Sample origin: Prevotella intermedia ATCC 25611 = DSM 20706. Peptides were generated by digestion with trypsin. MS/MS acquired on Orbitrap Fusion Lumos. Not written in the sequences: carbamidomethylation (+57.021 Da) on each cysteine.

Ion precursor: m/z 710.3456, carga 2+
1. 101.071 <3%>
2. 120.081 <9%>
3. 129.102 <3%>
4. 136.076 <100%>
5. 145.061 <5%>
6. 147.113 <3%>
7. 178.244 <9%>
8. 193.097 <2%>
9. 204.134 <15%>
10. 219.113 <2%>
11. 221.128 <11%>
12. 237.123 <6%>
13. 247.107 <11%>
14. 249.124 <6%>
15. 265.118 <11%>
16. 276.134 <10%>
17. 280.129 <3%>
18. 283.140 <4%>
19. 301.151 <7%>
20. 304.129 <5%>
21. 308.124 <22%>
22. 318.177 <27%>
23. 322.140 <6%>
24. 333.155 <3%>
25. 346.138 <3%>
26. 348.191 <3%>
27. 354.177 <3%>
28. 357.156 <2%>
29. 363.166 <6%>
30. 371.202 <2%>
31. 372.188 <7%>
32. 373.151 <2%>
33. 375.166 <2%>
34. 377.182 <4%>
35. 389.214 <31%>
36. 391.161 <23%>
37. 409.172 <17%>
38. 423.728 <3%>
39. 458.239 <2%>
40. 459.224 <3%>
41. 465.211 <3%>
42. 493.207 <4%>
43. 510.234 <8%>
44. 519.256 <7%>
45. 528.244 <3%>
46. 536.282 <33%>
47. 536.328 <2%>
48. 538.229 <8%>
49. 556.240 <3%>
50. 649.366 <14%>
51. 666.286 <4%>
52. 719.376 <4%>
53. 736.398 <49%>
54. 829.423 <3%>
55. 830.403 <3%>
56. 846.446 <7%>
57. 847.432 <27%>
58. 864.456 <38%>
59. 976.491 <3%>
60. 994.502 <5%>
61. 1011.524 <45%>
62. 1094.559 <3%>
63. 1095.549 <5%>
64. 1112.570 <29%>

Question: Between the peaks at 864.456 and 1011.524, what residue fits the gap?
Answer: A difference of 147.068 is observed; it matches phenylalanine (F), residue mass 147.068.

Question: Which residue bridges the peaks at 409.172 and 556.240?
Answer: A gap of 147.068 fits phenylalanine (F), residue mass 147.068.

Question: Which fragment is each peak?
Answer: y1 +K 147.113, y2 +G 204.134, y3 +N 318.177, y4 +A 389.214, y5 +F 536.282, y6 +L 649.366, y7 +S 736.398, y8 +Q 864.456, y9 +F 1011.524, y10 +T 1112.570, b2 +SG 145.061, b3 +Y 308.124, b4 +T 409.172, b5 +F 556.240, y1-18 129.102, y3-17 301.151, y4-18 371.202, y4-17 372.188, y5-17 519.256, y7-17 719.376, y8-18 846.446, y8-17 847.432, y8-18^2 423.728, y9-17 994.502, y10-18 1094.559, y10-17 1095.549, b4-18 391.161, b5-18 538.229, b6-18 666.286, a3 280.129, a5 528.244, int(FA) 219.113, int(TF-28) 221.128, int(YT-28) 237.123, int(YT-18) 247.107, int(TF) 249.124, int(YT) 265.118, int(FQ) 276.134, int(GYT-18) 304.129, int(GYT) 322.140, int(FAN) 333.155, int(SLF) 348.191, int(FQS) 363.166, int(TFQ) 377.182, Q immonium 101.071, F immonium 120.081, Y immonium 136.076

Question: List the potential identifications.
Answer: SGYTFQSLFANGK (confident, 99%)

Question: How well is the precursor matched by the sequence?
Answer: The mass error is -4.5 ppm, as the calculated m/z is 710.3488.